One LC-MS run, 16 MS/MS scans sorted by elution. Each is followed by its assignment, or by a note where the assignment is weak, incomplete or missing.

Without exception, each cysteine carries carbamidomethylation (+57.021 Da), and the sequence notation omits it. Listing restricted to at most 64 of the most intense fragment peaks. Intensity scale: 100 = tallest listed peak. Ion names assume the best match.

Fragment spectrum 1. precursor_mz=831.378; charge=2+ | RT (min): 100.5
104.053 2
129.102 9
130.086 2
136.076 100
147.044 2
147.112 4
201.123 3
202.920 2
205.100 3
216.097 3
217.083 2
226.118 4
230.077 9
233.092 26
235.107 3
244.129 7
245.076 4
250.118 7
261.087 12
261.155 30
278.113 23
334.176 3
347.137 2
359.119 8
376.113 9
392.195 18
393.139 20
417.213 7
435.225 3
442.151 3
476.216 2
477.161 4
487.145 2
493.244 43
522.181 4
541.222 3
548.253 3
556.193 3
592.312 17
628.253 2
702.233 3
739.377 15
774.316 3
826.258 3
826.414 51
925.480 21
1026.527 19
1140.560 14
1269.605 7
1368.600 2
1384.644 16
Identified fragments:
* 147.112 = y1
* 261.155 = y2
* 392.195 = y3
* 493.244 = y4
* 592.312 = y5
* 739.377 = y6
* 826.414 = y7
* 925.480 = y8
* 1026.527 = y9
* 1140.560 = y10
* 1269.605 = y11
* 1384.644 = y12
* 278.113 = b2
* 393.139 = b3
* 522.181 = b4
* 129.102 = y1-H2O
* 130.086 = y1-NH3
* 244.129 = y2-NH3
* 476.216 = y4-NH3
* 261.087 = b2-NH3
* 376.113 = b3-NH3
* 250.118 = a2
* 201.123 = internal TV
* 216.097 = internal NT
* 217.083 = internal DE-CO
* 230.077 = internal ND
* 235.107 = internal SF
* 245.076 = internal DE
* 334.176 = internal VSF
* 347.137 = internal TMN
* 359.119 = internal NDE
* 435.225 = internal TVSF
* 104.053 = M immonium
* 136.076 = Y immonium
First choice: YNDENTVSFVTMNK - 0.99

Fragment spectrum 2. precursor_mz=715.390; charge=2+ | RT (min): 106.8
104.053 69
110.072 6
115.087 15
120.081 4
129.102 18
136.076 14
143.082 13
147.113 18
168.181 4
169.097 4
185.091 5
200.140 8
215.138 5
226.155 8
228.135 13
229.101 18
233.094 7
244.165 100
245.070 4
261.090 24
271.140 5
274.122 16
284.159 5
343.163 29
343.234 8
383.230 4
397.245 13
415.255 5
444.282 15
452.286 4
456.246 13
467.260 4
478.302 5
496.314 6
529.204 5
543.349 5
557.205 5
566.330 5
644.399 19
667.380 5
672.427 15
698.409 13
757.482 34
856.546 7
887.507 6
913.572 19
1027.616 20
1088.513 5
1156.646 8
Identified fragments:
* 147.113 = y1
* 244.165 = y2
* 343.234 = y3
* 444.282 = y4
* 543.349 = y5
* 644.399 = y6
* 757.482 = y7
* 856.546 = y8
* 913.572 = y9
* 1027.616 = y10
* 143.082 = b2
* 274.122 = b3
* 129.102 = y1-H2O
* 226.155 = y2-H2O
* 557.205 = b6-NH3
* 115.087 = a2
* 215.138 = internal LT
* 233.094 = internal ME-CO
* 261.090 = internal ME
* 271.140 = internal NGV
* 397.245 = internal VTVP
* 415.255 = internal LTVT
* 104.053 = M immonium
First choice: AAMENGVLTVTVPK - 0.99

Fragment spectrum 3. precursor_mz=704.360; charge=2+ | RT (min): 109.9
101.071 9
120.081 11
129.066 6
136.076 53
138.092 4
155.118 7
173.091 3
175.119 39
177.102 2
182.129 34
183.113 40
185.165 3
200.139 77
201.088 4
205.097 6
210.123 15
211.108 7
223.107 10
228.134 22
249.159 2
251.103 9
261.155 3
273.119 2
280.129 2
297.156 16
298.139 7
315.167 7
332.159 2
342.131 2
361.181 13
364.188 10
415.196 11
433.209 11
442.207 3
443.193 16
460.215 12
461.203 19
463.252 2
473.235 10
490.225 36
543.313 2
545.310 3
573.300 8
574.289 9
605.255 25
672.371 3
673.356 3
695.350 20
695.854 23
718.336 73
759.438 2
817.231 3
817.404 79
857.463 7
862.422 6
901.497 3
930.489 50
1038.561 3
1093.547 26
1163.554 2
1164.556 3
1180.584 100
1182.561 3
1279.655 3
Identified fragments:
* 175.119 = y1
* 361.181 = y3
* 490.225 = y4
* 605.255 = y5
* 718.336 = y6
* 817.404 = y7
* 930.489 = y8
* 1093.547 = y9
* 1180.584 = y10
* 1279.655 = y11
* 228.134 = b2
* 315.167 = b3
* 273.119 = y2-NH3
* 1163.554 = y10-NH3
* 210.123 = b2-H2O
* 211.108 = b2-NH3
* 297.156 = b3-H2O
* 298.139 = b3-NH3
* 460.215 = b4-H2O
* 461.203 = b4-NH3
* 573.300 = b5-H2O
* 574.289 = b5-NH3
* 672.371 = b6-H2O
* 673.356 = b6-NH3
* 101.071 = a1
* 200.139 = a2
* 695.350 = precursor-H2O++
* 173.091 = internal EA-CO
* 201.088 = internal EA
* 223.107 = internal SY-CO
* 251.103 = internal SY
* 364.188 = internal SYL
* 463.252 = internal VSYL
* 136.076 = Y immonium
* 695.854 = precursor-H2O++ isotope
* 1164.556 = y10-NH3 isotope
First choice: QVSYLVLDEADR - 0.99

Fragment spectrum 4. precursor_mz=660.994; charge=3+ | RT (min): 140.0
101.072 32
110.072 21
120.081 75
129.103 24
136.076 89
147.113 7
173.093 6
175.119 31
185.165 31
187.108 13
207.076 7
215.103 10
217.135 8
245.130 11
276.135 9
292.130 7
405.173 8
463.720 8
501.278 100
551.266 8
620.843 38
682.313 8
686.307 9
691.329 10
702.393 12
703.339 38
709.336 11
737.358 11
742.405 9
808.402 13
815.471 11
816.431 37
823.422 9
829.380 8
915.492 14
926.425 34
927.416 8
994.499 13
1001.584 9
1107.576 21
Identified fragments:
* 175.119 = y1
* 501.278 = y4
* 703.339 = y6
* 915.492 = y8
* 276.135 = b2
* 405.173 = b3
* 292.130 = internal YQ
* 101.072 = Q immonium
* 120.081 = F immonium
* 136.076 = Y immonium
First choice: FQELGEAYQVLSDPTQR - 0.90

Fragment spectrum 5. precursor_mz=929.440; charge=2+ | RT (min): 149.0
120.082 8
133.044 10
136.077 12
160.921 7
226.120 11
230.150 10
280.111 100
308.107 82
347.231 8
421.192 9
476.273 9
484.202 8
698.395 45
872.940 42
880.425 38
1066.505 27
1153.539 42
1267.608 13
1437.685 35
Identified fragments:
* 347.231 = y3
* 476.273 = y4
* 880.425 = y8
* 1066.505 = y9
* 1153.539 = y10
* 1437.685 = y13
* 308.107 = b2
* 421.192 = b3
* 133.044 = a1
* 280.111 = a2
* 120.082 = F immonium
First choice: CFIGNLSWSTTDESLK - 0.90

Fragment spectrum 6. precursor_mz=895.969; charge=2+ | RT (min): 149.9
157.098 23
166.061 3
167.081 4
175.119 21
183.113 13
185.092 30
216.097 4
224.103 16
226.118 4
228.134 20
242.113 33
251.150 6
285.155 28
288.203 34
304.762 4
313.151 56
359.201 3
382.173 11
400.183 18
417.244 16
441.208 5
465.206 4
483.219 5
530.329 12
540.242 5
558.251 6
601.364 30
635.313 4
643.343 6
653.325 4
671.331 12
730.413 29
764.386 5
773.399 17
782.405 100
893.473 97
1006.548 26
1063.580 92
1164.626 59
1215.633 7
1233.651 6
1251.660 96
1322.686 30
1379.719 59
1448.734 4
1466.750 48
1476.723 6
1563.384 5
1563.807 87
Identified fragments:
* 175.119 = y1
* 288.203 = y2
* 417.244 = y3
* 530.329 = y4
* 601.364 = y5
* 730.413 = y6
* 893.473 = y7
* 1006.548 = y8
* 1063.580 = y9
* 1164.626 = y10
* 1251.660 = y11
* 1322.686 = y12
* 1379.719 = y13
* 1466.750 = y14
* 1563.807 = y15
* 782.405 = y15++
* 228.134 = b3
* 1233.651 = y11-H2O
* 1448.734 = y14-H2O
* 773.399 = y15-H2O++
* 157.098 = internal PS-CO
* 167.081 = internal PS-H2O
* 185.092 = internal PS
* 216.097 = internal SGA
* 224.103 = internal PSG-H2O
* 242.113 = internal PSG
* 313.151 = internal PSGA
* 400.183 = internal PSGAS
First choice: GAVPSGASTGIYEALELR - 0.99

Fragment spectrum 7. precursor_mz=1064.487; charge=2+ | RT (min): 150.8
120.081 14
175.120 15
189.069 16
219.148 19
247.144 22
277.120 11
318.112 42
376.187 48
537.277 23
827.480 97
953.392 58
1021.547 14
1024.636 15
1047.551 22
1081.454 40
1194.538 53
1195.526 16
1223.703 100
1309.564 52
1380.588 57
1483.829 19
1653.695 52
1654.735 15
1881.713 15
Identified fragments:
* 175.120 = y1
* 537.277 = y4
* 953.392 = y8
* 1081.454 = y9
* 1194.538 = y10
* 1309.564 = y11
* 1380.588 = y12
* 247.144 = b2
* 376.187 = b3
* 219.148 = a2
* 277.120 = internal FE
* 120.081 = F immonium
First choice: VFEVCLADLQGDEDQAYR - 0.99

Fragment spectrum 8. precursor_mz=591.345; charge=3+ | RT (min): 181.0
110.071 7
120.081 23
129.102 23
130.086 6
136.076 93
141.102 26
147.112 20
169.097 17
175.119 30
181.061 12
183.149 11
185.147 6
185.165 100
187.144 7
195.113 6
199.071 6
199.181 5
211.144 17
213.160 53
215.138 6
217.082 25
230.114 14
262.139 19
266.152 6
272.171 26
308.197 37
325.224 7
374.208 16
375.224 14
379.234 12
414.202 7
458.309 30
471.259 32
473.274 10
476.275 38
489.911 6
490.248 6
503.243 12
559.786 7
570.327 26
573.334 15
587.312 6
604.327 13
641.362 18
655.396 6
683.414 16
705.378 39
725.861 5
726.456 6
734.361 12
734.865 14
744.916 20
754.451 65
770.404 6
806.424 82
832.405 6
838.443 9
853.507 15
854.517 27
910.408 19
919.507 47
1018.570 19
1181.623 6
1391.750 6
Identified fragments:
* 147.112 = y1
* 262.139 = y2
* 375.224 = y3
* 476.275 = y4
* 604.327 = y5
* 705.378 = y6
* 806.424 = y7
* 919.507 = y8
* 1018.570 = y9
* 1181.623 = y10
* 744.916 = y13++
* 213.160 = b2
* 754.451 = b7
* 853.507 = b8
* 129.102 = y1-H2O
* 130.086 = y1-NH3
* 185.165 = a2
* 726.456 = a7
* 141.102 = internal AP-CO
* 169.097 = internal AP
* 183.149 = internal PL-CO
* 187.144 = internal LT-CO
* 195.113 = internal PP
* 211.144 = internal PL
* 215.138 = internal LT
* 230.114 = internal TQ
* 266.152 = internal APP
* 308.197 = internal PPL
* 374.208 = internal PLY
* 379.234 = internal APPL
* 471.259 = internal PPLY
* 473.274 = internal PLYV
* 570.327 = internal PPLYV
* 683.414 = internal PPLYVL
* 136.076 = Y immonium
First choice: LVAPPLYVLTTQTLDK - 0.99

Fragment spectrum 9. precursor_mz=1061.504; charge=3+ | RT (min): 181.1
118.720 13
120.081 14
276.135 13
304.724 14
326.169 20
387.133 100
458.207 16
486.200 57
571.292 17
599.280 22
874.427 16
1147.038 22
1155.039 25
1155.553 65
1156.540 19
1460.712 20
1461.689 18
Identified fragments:
* 1460.712 = y13
* 1155.039 = y21++
* 387.133 = b3
* 486.200 = b4
* 599.280 = b5
* 874.427 = b7
* 1155.553 = b21-NH3++
* 458.207 = a4
* 571.292 = a5
* 276.135 = internal FQ
* 326.169 = internal PEV
* 120.081 = F immonium
First choice: CPEVLFQPSFIGM(ox)EAPGIHEATYNSIMK - 0.55

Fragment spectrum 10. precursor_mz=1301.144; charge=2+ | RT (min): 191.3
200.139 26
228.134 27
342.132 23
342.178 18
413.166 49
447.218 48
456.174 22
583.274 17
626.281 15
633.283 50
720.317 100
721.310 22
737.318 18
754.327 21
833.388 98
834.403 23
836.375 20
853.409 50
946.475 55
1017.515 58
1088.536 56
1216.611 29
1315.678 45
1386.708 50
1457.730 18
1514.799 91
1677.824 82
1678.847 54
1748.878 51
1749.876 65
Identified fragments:
* 447.218 = y4
* 633.283 = y6
* 720.317 = y7
* 833.388 = y8
* 946.475 = y9
* 1017.515 = y10
* 1216.611 = y12
* 1315.678 = y13
* 1386.708 = y14
* 1514.799 = y16
* 1677.824 = y17
* 1748.878 = y18
* 228.134 = b2
* 342.178 = b3
* 754.327 = b7
* 853.409 = b8
* 737.318 = b7-NH3
* 836.375 = b8-NH3
* 200.139 = a2
* 413.166 = internal PDEA
* 1749.876 = y18 isotope
First choice: NINPDEAVAYGAAVQAAILSGEGNEK - 0.99

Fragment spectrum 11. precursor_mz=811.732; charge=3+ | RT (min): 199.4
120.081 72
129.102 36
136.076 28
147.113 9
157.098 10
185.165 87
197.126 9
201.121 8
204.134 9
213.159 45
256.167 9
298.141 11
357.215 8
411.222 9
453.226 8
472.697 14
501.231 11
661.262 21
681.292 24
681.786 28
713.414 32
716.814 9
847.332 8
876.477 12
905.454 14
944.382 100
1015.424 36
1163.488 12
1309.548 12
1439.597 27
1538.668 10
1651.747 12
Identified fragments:
* 147.113 = y1
* 661.262 = y5
* 847.332 = y6
* 944.382 = y7
* 472.697 = y7++
* 1015.424 = y8
* 1309.548 = y10
* 213.159 = b2
* 129.102 = y1-H2O
* 185.165 = a2
* 157.098 = internal GV
* 256.167 = internal GVV
* 120.081 = F immonium
First choice: VLNSNGVVLVEFFAPWCGHCK - 0.90

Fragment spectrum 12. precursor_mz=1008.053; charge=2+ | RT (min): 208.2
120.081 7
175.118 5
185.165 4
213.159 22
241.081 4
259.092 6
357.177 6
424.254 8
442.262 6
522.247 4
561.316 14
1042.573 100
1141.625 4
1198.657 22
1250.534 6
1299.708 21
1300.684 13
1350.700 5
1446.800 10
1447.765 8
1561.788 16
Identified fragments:
* 175.118 = y1
* 561.316 = y5
* 1042.573 = y10
* 1198.657 = y12
* 1299.708 = y13
* 1561.788 = y15
* 213.159 = b2
* 1141.625 = b11
* 185.165 = a2
* 357.177 = internal LQD
* 120.081 = F immonium
First choice: VLLQDFTGVPAVVDLAAMR - 0.99

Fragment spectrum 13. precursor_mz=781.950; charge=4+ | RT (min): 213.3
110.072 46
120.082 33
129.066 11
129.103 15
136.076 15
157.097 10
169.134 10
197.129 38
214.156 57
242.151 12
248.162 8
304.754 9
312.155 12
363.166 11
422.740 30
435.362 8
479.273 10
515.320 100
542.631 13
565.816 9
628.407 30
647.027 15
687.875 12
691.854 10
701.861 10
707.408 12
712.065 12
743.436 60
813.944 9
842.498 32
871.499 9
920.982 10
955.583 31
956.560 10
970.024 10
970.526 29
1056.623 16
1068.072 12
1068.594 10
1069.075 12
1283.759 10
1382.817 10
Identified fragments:
* 248.162 = y2
* 515.320 = y5
* 628.407 = y6
* 743.436 = y7
* 842.498 = y8
* 955.583 = y9
* 1056.623 = y10
* 1283.759 = y12
* 1382.817 = y13
* 242.151 = b2
* 129.103 = y1-H2O
* 312.155 = b3-NH3
* 707.408 = b7-H2O
* 422.740 = b8-H2O++
* 479.273 = b9-H2O++
* 813.944 = b15-NH3++
* 970.024 = b18-NH3++
* 214.156 = a2
* 169.134 = internal VP-CO
* 197.129 = internal VP
* 110.072 = H immonium
* 120.082 = F immonium
First choice: QISSVPIHLSIFSPHVVNLTLVDLPGLTK - 0.90

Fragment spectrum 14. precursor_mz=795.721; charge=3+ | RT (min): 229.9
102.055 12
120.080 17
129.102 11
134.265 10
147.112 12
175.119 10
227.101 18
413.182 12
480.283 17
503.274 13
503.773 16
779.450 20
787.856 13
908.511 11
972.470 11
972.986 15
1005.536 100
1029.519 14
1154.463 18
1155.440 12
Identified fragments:
* 147.112 = y1
* 480.283 = y4
* 779.450 = y6
* 1005.536 = y8
* 503.274 = y8++
* 1154.463 = b9
* 129.102 = y1-H2O
* 227.101 = internal PE
* 413.182 = internal PEW
* 102.055 = E immonium
* 120.080 = F immonium
* 503.773 = y8++ isotope
First choice: VFIM(ox)DNCEELIPEWLSFVK - 0.90

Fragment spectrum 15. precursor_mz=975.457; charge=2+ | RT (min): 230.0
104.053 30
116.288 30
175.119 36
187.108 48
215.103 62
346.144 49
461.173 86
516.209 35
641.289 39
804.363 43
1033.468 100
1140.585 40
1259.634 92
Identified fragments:
* 1033.468 = y8
* 1259.634 = y10
* 215.103 = b2
* 346.144 = b3
* 461.173 = b4
* 804.363 = b7
* 187.108 = a2
* 104.053 = M immonium
First choice: DVMDMVLITQYFDTMK - 0.90

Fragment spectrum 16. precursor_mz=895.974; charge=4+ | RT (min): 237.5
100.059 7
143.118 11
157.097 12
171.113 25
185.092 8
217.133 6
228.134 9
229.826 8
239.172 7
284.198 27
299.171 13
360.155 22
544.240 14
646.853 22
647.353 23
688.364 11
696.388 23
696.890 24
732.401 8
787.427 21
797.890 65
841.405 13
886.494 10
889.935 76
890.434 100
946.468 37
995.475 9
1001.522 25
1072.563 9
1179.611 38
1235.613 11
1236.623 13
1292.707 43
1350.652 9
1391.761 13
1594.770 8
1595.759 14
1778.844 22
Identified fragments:
* 688.364 = y6
* 787.427 = y7
* 886.494 = y8
* 1001.522 = y9
* 1072.563 = y10
* 1235.613 = y11
* 1350.652 = y12
* 1594.770 = y14
* 797.890 = y14++
* 841.405 = y15++
* 1778.844 = y16
* 889.935 = y16++
* 228.134 = internal AGV
* 284.198 = internal LVA
* 299.171 = internal VAAG
* 360.155 = internal PFD
* 544.240 = internal PSPFD
* 890.434 = y16++ isotope
* 1236.623 = y11 isotope
First choice: AILLADMAHISGLVAAGVVPSPFDYADVVTTTTHK - 0.85; alternatively AILLADMAHISGVLAAGVVPSPFDYADVVTTTTHK - 0.05
Two adjacent residues could be the other way round.

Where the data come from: Proteins were digested with trypsin. Measured on Q Exactive.